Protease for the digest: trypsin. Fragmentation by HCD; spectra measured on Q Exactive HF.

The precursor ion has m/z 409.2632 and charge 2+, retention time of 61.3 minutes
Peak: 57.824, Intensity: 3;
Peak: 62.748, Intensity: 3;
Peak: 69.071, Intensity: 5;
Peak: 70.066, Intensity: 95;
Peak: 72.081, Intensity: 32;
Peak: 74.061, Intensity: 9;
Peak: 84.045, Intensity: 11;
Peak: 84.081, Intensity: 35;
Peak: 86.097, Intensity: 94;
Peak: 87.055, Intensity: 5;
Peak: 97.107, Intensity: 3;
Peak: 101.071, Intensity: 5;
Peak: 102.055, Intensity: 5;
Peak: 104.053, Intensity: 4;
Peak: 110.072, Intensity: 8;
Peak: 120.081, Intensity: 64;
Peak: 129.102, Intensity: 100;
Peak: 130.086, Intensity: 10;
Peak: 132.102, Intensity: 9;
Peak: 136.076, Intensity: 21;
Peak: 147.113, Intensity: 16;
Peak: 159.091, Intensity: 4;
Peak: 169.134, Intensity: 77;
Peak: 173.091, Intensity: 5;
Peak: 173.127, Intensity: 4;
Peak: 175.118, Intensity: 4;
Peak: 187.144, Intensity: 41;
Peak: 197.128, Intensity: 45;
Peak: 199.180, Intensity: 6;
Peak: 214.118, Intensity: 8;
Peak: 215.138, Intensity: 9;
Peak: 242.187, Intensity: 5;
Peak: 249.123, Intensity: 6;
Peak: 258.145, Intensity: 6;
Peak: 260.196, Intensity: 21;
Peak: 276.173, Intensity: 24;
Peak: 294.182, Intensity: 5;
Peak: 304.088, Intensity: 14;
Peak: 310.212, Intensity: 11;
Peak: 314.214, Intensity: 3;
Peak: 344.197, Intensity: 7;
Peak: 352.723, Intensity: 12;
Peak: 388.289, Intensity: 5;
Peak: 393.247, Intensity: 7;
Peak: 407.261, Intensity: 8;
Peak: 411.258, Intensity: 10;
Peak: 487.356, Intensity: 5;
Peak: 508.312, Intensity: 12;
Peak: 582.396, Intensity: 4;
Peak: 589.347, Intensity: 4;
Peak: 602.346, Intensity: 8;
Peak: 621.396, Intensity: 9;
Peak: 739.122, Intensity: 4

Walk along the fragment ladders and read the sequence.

Neutral precursor mass: 816.512 Da, from m/z 409.2632 at charge 2+.

y series, C-terminal residue first, counted from water plus a proton (19.018):
y1 132.102: +113.084 = L/I
y2 260.196: +128.094 = K
y3 407.261: +147.065 = F
y4 508.312: +101.051 = T
y5 621.396: +113.084 = L/I
Between the last y ion and the whole peptide (MH+): 196.12 = a gap that may be P + V (this step gives no order)

b ladder (N-terminus first), start = proton (1.007):
b2 197.128: +196.121 = a gap that may be P + V (this step gives no order)
b3 310.212: +113.084 = L/I
b4 411.258: +101.046 = T
MH+ minus water minus the last b ion: 388.25 = unidentified residues

Sequence with mass gaps: (196.121 Da)LTFKL. Leu and Ile weigh the same, so both are written L.

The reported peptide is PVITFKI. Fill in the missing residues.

196.121: PV, 196.121 by calculation
Total: 816.511 Da calculated, 816.512 Da from the precursor.

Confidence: 95%
Matched peaks: [(132.102, "y1+"), (260.196, "y2+"), (407.261, "y3+"), (508.312, "y4+"), (621.396, "y5+"), (197.128, "b2+"), (310.212, "b3+"), (411.258, "b4+"), (242.187, "y2-H2O+"), (393.247, "b4-H2O+"), (169.134, "a2+"), (187.144, "int IT-CO"), (215.138, "int IT"), (249.123, "int TF"), (276.173, "int FK"), (70.066, "imm P"), (72.081, "imm V"), (74.061, "imm T"), (84.081, "imm K-NH3"), (86.097, "imm L/I"), (120.081, "imm F")]